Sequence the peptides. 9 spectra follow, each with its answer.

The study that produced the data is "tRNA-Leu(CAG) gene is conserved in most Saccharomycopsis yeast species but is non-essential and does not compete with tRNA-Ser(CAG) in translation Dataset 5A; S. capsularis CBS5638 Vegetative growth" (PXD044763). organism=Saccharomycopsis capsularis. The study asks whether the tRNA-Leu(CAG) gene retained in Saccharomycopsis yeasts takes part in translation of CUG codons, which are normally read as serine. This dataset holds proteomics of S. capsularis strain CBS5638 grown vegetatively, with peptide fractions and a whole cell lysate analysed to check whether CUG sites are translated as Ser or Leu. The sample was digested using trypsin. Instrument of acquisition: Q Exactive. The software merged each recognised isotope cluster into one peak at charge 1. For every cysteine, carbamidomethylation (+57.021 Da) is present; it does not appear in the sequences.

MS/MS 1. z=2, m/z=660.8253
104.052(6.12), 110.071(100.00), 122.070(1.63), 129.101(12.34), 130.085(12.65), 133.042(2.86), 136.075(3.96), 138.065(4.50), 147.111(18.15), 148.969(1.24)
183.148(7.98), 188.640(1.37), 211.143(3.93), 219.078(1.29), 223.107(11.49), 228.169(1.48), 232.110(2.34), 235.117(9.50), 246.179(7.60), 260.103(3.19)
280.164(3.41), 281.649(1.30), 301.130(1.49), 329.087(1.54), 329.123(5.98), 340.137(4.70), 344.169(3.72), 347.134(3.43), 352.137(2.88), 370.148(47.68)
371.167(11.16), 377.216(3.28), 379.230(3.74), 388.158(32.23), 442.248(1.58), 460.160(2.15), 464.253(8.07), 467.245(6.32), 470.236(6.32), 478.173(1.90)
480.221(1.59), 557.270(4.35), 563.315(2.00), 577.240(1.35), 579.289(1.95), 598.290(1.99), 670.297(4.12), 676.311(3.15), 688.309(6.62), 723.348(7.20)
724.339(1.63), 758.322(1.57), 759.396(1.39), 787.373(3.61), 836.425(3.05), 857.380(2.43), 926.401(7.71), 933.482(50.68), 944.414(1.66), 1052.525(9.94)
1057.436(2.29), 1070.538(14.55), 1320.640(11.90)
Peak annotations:
ion	m/z
y1	147.111
y2	246.179
y4	464.253
y5	563.315
y6	723.348
y7	836.425
y8	933.482
y8++	467.245
y9	1070.538
b3	388.158
b5	598.290
b6	758.322
y1-H2O	129.101
y1-NH3	130.085
y2-H2O	228.169
b3-H2O	370.148
a2	223.107
precursor	1320.640
int. PI-CO	183.148
int. PI	211.143
int. AM[Oxidation]	219.078
int. CV-CO	232.110
int. HP	235.117
int. CV	260.103
int. PICV	470.236
int. CVAM[Oxidation]	478.173
int. PICVAM[Oxidation]	688.309
Imm-M	104.052
Imm-H	110.071
Imm-C(cam)	133.042
Imm-Y	136.075
Rank 1: SYHPICVAM[Oxidation]VK [near certain]
Mass error: -0.4 ppm; Explained intensity: 79%; Neutral mass: 1319.636 Da

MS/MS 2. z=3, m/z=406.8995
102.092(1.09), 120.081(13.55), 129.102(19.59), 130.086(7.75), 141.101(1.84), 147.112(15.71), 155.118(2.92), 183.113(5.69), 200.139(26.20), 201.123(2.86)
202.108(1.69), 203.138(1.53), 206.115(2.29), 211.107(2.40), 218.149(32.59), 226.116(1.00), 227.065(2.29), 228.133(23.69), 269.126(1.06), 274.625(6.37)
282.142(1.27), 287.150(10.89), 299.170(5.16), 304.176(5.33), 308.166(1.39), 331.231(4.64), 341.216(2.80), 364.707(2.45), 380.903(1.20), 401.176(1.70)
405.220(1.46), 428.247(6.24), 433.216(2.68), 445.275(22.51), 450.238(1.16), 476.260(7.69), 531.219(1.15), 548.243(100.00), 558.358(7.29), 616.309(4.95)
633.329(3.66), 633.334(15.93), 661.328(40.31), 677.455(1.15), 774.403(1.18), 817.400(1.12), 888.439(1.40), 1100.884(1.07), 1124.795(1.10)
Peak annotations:
ion	m/z
y1	147.112
y2	218.149
y3	331.231
y4	445.275
y5	558.358
b2	304.176
b3	433.216
b4	548.243
b4++	274.625
b5	661.328
b6	774.403
y1-H2O	129.102
y1-NH3	130.086
y2-H2O	200.139
y2-NH3	201.123
y4-NH3	428.247
b2-NH3	287.150
b4-NH3	531.219
a3	405.220
a5	633.334
int. IN	228.133
int. NIA	299.170
int. LIN	341.216
int. RED	401.176
Imm-F	120.081
Rank 1: FREDLINIAK [near certain]
Mass error: -0.1 ppm; Explained intensity: 88%; Neutral mass: 1217.677 Da

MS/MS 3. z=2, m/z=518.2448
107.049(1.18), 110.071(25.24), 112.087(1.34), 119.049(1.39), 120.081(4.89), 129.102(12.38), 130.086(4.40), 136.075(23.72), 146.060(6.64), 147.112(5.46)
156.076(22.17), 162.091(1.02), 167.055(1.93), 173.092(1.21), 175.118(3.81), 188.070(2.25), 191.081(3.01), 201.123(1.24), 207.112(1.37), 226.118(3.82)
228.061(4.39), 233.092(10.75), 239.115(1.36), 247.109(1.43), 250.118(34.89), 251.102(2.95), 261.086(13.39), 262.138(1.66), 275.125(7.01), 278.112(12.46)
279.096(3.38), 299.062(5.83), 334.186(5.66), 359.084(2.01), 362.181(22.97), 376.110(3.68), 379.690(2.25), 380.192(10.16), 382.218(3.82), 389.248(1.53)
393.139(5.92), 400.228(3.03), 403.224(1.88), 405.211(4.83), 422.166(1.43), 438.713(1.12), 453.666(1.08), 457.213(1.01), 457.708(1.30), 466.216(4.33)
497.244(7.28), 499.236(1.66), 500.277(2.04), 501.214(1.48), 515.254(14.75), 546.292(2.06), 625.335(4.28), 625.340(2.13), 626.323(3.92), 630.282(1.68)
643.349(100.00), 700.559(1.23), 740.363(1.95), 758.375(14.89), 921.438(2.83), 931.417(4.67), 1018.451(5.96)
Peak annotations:
ion	m/z
y1	147.112
y2	262.138
y4	546.292
y5	643.349
y6	758.375
y6++	379.690
y7	921.438
b2	278.112
b3	393.139
y1-H2O	129.102
y1-NH3	130.086
y3-H2O	400.228
y5-H2O	625.340
y5-NH3	626.323
y6-H2O	740.363
b2-NH3	261.086
b3-NH3	376.110
a2	250.118
int. PQ	226.118
int. YD-CO	251.102
int. YD	279.096
int. PQR	382.218
int. DPQR	497.244
Imm-R-NH3	112.087
Imm-Y	136.075
Rank 1: NYDPQRDK [near certain]
Mass error: -3.0 ppm; Explained intensity: 57%; Neutral mass: 1034.475 Da

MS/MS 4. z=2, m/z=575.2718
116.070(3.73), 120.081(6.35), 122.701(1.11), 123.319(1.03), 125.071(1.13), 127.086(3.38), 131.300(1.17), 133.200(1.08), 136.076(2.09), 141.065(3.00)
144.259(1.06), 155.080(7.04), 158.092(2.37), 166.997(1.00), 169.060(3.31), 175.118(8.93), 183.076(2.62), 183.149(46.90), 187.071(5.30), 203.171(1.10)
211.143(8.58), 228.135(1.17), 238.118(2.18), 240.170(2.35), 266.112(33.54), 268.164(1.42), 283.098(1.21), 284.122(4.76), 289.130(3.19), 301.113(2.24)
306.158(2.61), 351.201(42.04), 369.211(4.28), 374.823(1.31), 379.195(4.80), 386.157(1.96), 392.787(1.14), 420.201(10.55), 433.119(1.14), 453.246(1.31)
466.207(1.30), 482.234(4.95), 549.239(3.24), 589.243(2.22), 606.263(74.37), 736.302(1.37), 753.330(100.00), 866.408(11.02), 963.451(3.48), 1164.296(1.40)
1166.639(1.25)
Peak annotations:
ion	m/z
y1	175.118
y2	306.158
y3	420.201
y4	549.239
y5	606.263
y6	753.330
y7	866.408
y8	963.451
y8++	482.234
b2	187.071
b3	284.122
y1-NH3	158.092
y2-NH3	289.130
y5-NH3	589.243
y6-NH3	736.302
b2-H2O	169.060
b3-H2O	266.112
b4-H2O	379.195
int. GP-CO	127.086
int. GP	155.080
int. PL-CO	183.149
int. PL	211.143
int. GPL	268.164
int. GEN	301.113
Imm-F	120.081
Rank 1: EGPLFGENMR [near certain]
Mass error: +0.5 ppm; Explained intensity: 81%; Neutral mass: 1148.529 Da

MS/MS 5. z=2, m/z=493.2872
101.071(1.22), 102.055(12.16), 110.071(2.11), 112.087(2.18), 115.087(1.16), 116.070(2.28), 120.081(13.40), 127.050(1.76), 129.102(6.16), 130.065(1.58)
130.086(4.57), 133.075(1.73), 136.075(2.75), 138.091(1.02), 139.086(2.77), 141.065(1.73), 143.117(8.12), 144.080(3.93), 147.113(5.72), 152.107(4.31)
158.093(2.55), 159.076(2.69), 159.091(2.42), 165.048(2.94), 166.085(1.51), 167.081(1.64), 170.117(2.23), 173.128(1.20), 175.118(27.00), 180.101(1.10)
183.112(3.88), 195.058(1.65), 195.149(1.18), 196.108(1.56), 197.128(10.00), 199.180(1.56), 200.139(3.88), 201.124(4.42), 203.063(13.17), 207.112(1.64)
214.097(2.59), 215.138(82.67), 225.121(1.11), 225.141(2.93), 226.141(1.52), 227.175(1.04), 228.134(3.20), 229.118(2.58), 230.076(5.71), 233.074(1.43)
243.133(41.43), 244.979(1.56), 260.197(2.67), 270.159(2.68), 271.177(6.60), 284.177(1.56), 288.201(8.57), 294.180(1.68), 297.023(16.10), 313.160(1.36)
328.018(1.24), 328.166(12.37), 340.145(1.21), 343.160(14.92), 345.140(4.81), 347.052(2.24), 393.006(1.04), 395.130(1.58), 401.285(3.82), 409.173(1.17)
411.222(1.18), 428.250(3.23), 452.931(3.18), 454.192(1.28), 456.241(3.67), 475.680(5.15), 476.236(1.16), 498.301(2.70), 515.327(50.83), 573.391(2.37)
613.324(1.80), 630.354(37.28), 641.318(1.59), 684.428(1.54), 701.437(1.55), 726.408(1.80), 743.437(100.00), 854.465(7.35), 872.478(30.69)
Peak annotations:
ion	m/z
y1	175.118
y2	288.201
y3	401.285
y4	515.327
y5	630.354
y6	743.437
y7	872.478
b2	243.133
y1-NH3	158.093
y2-NH3	271.177
y4-NH3	498.301
y5-NH3	613.324
y6-NH3	726.408
y7-H2O	854.465
b2-H2O	225.121
a2	215.138
int. II-CO	199.180
int. NI-CO	200.139
int. LD-CO	201.124
int. II	227.175
int. NI	228.134
int. LD	229.118
int. DN	230.076
int. LDN	343.160
int. LDNI	456.241
Imm-E	102.055
Imm-R-NH3	112.087
Rank 1: LELDNIIR [near certain]
Mass error: -0.6 ppm; Explained intensity: 70%; Neutral mass: 984.560 Da

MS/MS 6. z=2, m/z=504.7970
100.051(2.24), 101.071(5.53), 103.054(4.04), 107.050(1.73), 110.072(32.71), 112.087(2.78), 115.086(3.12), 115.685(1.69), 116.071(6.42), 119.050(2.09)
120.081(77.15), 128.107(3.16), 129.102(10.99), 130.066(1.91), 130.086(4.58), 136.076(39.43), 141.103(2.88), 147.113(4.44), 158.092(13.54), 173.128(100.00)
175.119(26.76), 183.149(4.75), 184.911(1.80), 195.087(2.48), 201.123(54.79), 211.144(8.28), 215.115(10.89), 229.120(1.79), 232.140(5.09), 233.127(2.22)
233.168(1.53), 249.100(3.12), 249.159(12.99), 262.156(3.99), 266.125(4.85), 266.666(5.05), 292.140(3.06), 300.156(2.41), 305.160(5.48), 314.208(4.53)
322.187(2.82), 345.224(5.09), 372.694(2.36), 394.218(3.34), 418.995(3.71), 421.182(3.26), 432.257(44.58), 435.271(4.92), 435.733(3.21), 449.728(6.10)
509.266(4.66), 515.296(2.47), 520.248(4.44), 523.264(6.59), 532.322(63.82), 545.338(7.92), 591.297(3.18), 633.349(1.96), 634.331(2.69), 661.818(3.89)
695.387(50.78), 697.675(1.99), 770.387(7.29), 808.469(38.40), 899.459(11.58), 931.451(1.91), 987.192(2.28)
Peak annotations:
ion	m/z
y1	175.119
y2	322.187
y3	435.271
y4	532.322
y4++	266.666
y5	695.387
y6	808.469
b2	201.123
b3	314.208
y1-NH3	158.092
y2-NH3	305.160
y4-NH3	515.296
a2	173.128
int. PL-CO	183.149
int. PL	211.144
Imm-R-NH3	112.087
Imm-F	120.081
Imm-Y	136.076
Rank 1: SLIYPLFR [near certain]
Mass error: -0.9 ppm; Explained intensity: 65%; Neutral mass: 1007.579 Da

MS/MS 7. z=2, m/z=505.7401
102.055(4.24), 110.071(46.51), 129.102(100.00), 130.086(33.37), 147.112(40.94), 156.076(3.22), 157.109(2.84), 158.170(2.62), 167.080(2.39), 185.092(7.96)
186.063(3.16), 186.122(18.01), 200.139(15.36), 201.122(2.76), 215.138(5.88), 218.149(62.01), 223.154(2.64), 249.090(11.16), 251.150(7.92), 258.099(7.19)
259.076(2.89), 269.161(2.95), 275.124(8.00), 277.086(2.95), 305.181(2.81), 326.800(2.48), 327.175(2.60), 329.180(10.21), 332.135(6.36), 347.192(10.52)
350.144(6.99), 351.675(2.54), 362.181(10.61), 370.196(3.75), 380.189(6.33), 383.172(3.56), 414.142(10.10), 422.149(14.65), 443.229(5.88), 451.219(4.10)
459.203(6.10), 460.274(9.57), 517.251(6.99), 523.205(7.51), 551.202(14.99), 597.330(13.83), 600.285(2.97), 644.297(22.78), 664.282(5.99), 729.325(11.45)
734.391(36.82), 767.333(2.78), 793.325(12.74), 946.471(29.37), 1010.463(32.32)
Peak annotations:
ion	m/z
y1	147.112
y2	218.149
y3	347.192
y4	460.274
y5	597.330
y6	734.391
b2	277.086
b3	414.142
b4	551.202
b5	664.282
b6	793.325
y1-H2O	129.102
y1-NH3	130.086
y2-H2O	200.139
y2-NH3	201.122
y3-H2O	329.180
b2-H2O	259.076
b3-CH4SO	350.144
b5-CH4SO	600.285
b6-CH4SO	729.325
a2	249.090
a4	523.205
precursor	1010.463
int. HL-CO	223.154
int. HL	251.150
int. HH	275.124
int. HLE-H2O	362.181
int. HLE	380.189
int. EHHL	517.251
Imm-E	102.055
Imm-H	110.071
Rank 1: M[Oxidation]EHHLEAK [near certain]
Mass error: +0.5 ppm; Explained intensity: 77%; Neutral mass: 1009.466 Da

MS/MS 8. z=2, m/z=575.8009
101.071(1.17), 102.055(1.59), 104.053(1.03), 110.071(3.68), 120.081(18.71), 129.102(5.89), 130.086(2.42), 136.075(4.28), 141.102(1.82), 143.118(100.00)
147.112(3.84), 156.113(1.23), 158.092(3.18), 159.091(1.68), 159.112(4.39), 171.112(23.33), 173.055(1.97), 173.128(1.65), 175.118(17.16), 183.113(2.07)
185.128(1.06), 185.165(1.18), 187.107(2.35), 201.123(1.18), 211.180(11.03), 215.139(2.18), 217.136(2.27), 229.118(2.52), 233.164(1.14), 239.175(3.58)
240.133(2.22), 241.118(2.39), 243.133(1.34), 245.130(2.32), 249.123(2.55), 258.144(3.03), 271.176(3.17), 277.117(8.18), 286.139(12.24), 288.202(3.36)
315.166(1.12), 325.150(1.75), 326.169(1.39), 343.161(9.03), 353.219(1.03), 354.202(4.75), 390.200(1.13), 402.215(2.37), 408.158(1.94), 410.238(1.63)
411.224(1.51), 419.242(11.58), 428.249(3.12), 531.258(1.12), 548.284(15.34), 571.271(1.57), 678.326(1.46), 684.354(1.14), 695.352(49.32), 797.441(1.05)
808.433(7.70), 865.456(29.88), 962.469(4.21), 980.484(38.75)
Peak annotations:
ion	m/z
y1	175.118
y2	288.202
y3	419.242
y4	548.284
y5	695.352
y6	808.433
y7	865.456
y8	980.484
b2	171.112
b3	286.139
b4	343.161
y1-NH3	158.092
y2-NH3	271.176
y3-NH3	402.215
y4-NH3	531.258
y5-NH3	678.326
y8-H2O	962.469
b4-H2O	325.150
a2	143.118
a3	258.144
a4	315.166
int. DG	173.055
int. ID-CO	201.123
int. ML-CO	217.136
int. ID	229.118
int. ML	245.130
int. FE-CO	249.123
int. FE	277.117
int. LFE	390.200
int. FEM	408.158
Imm-E	102.055
Imm-M	104.053
Imm-F	120.081
Rank 1: GIDGLFEMLR [near certain]
Mass error: +1.8 ppm; Explained intensity: 83%; Neutral mass: 1149.587 Da

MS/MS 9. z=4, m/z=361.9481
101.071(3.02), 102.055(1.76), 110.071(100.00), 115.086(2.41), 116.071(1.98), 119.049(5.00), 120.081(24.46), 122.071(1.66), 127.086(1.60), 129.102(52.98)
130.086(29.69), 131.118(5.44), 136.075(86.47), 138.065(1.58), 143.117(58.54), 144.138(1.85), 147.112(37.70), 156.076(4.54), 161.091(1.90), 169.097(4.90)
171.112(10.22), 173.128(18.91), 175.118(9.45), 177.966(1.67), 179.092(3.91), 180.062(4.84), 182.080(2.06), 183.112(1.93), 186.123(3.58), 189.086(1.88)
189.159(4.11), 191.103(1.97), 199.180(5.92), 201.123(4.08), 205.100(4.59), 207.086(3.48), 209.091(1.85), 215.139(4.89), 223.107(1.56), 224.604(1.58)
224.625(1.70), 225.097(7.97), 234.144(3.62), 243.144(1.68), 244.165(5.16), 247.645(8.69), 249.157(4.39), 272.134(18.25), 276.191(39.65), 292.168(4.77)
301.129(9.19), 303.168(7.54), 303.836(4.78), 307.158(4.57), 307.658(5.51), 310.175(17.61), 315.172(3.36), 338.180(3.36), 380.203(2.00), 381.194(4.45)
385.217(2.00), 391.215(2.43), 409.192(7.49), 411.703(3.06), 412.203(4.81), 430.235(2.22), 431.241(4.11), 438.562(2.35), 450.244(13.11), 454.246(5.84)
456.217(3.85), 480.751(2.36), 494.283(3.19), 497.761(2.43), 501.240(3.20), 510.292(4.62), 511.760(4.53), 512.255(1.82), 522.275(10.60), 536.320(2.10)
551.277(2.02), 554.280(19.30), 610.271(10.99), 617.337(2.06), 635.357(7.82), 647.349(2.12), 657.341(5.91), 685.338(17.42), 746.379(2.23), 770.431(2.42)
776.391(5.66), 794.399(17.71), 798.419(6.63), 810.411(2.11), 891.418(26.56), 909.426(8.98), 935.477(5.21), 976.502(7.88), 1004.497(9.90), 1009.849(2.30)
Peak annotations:
ion	m/z
y1	147.112
y2	310.175
y4	510.292
y5	647.349
y6	810.411
b3	385.217
b4	522.275
b5	635.357
b6	798.419
b7	935.477
b8++	511.760
y1-H2O	129.102
y1-NH3	130.086
y5-H2O++	315.172
y10-H2O++	657.341
b8-H2O	1004.497
a2	201.123
a4	494.283
a6	770.431
int. HSL	338.180
int. DRH	409.192
int. LYHS	501.240
Imm-H	110.071
Imm-Y	136.075
Rank 1: IDRHLYHSLYK [near certain]
Mass error: +0.7 ppm; Explained intensity: 44%; Neutral mass: 1443.763 Da